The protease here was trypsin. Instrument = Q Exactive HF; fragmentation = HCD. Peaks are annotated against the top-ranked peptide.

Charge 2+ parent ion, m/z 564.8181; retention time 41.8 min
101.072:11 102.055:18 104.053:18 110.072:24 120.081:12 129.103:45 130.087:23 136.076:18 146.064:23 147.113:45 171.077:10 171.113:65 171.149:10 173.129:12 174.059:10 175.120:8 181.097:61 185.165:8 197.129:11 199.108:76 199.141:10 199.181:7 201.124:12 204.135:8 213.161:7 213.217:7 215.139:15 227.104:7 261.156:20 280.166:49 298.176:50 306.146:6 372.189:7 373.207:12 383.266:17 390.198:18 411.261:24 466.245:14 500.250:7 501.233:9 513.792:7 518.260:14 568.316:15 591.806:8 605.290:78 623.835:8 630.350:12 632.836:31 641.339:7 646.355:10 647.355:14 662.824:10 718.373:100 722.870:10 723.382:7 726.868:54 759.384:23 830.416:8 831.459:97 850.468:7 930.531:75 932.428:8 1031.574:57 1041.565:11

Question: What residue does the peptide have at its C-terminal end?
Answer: Lysine, K.

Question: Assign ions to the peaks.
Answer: 147.113: y1, 204.135: y2, 261.156: y3, 390.198: y4, 518.260: y5, 605.290: y6, 718.373: y7, 831.459: y8, 930.531: y9, 1031.574: y10, 199.108: b2, 298.176: b3, 411.261: b4, 129.103: y1-H2O, 130.087: y1-NH3, 372.189: y4-H2O, 500.250: y5-H2O, 501.233: y5-NH3, 181.097: b2-H2O, 280.166: b3-H2O, 850.468: b8-H2O, 171.113: a2, 383.266: a4, 173.129: internal TV-CO, 185.165: internal VI-CO, 201.124: internal TV, 213.161: internal VI, 101.072: Imm-Q, 102.055: Imm-E

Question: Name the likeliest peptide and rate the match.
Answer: PTVIISQEGGK (0.99)

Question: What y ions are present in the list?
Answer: y1, y2, y3, y4, y5, y6, y7, y8, y9 and y10.

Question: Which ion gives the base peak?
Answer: The identity of the m/z 718.373 peak is y7: the last 7 residues (ISQEGGK), charge 1+.